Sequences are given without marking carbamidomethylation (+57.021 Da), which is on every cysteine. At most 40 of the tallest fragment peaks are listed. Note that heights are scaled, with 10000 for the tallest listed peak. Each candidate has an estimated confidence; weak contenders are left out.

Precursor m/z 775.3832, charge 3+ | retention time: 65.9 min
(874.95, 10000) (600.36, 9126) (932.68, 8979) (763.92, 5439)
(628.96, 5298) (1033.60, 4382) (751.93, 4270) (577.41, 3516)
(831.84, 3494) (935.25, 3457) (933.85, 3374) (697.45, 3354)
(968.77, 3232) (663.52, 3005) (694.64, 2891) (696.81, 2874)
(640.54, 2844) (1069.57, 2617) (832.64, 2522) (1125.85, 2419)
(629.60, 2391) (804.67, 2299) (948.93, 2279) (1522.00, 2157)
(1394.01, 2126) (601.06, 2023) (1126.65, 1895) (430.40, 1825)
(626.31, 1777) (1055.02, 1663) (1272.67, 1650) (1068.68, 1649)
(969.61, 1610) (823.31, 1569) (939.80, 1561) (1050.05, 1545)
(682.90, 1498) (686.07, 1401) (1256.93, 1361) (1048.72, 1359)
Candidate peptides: {"VAGCAGFCNMGPGIQNLFGLLK": "very high, 99%"}
Error: +0.1 ppm
Intensity explained: 41%
Backbone bonds with an ion: 9 of 21
Protein match: Inosineuridine preferring nucleoside hydrolase family protein (ACA1_101060, L8GG65)
Location: 67-88
Species: Acanthamoeba castellanii
Observed mass: 2323.128 Da
Cleavage: one end was not made by the enzyme
Order not shown by the fragments: V1-F7, C8-N9, P12-G13, N16-L17, G19-K22
Marked peaks:
430.40,y4+
577.41,y5+
600.36,y11++
628.96,y12++
640.54,b13++
663.52,b7+
694.64,y13++
696.81,b14++
804.67,y7+
823.31,b8+ or y15-NH3++
831.84,y15++
932.68,y8+
1068.68,b10+
1256.93,y12+

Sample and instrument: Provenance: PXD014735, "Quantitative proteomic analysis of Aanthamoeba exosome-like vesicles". Sample from Acanthamoeba castellanii. Conditions of this sample: strain: ATCC 30010; material: extracellular vesicles from culture supernatant; medium: PYG medium (proteose peptone yeast extract glucose); extract: exosome-like vesicle protein, trypsin digest, desalted. Protein digestion was performed with trypsin. Fragmentation by CID; spectra measured on LTQ Orbitrap. Expect fragment mass errors of up to 0.5 m/z.